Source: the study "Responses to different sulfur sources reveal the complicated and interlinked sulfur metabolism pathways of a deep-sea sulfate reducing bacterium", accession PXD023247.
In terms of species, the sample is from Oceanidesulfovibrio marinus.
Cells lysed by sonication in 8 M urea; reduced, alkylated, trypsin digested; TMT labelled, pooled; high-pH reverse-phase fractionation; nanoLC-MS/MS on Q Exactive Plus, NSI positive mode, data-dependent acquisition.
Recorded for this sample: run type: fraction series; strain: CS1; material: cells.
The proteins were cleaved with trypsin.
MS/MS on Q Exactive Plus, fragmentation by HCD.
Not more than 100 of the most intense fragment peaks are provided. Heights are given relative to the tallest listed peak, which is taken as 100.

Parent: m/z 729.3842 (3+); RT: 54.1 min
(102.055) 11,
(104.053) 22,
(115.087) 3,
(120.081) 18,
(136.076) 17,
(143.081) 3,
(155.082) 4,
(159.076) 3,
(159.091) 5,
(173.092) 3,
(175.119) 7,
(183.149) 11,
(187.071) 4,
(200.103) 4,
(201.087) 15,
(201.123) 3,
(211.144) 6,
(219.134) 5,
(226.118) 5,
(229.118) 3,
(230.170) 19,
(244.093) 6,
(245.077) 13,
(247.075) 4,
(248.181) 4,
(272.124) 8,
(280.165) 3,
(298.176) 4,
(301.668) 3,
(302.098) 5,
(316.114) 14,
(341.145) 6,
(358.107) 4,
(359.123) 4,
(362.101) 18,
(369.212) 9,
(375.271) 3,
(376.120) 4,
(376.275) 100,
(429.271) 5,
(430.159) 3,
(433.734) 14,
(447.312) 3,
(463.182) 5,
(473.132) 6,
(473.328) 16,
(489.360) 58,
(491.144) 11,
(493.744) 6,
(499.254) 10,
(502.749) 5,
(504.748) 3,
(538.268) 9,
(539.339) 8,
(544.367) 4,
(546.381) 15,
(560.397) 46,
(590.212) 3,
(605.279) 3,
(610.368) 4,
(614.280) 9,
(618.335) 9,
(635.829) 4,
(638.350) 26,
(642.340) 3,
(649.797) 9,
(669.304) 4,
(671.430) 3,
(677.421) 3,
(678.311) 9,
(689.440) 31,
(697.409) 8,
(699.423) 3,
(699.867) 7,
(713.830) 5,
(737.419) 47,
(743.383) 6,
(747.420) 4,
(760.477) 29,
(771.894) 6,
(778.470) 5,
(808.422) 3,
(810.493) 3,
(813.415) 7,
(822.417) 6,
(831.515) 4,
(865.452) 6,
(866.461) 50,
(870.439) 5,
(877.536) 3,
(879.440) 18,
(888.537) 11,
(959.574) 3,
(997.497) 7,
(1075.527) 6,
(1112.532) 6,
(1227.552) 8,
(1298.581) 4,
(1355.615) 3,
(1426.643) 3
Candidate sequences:
  (tmt)-GFGFVEMDDAGAAEAIK(tmt) (probable, 90%)
PTMs: a TMT 6/10/11-plex tag on the N-terminus and a TMT 6/10/11-plex tag on K17
Chemical formula: C92[13C]8H154N20[15N]2O30S
Theoretical neutral mass: 2185.1131 Da
Precursor mass error: +8.1 ppm
Bonds covered: 13 of 16
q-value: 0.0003
Species: Oceanidesulfovibrio marinus
Observed mass: 2185.131 Da
What each peak is: y1 (376.28), y2 (489.36), y3 (560.40), y4 (689.44), y5 (760.48), y6 (831.52), y7 (888.54), y8 (959.57), b4 (638.35), b5 (737.42), b6 (866.46), b7 (997.50), b8 (1112.53), b9 (1227.55), b10 (1298.58), b11 (1355.62), b12 (1426.64), y4-H2O (671.43), internal AA-CO (115.09), internal AA (143.08), internal DA-CO (159.08), internal AE-CO (173.09), internal DA (187.07), internal AGA (200.10), internal AE (201.09), internal VE-CO (201.12), internal VE (229.12), internal DAG (244.09), internal MD (247.08), internal AAE (272.12), internal DDA (302.10), internal EMD-H2O (358.11), internal DDAG (359.12), internal MDD (362.10), internal EMD (376.12), internal EMDD (491.14), E immonium (102.06), M immonium (104.05), F immonium (120.08), cleaved tag (230.17)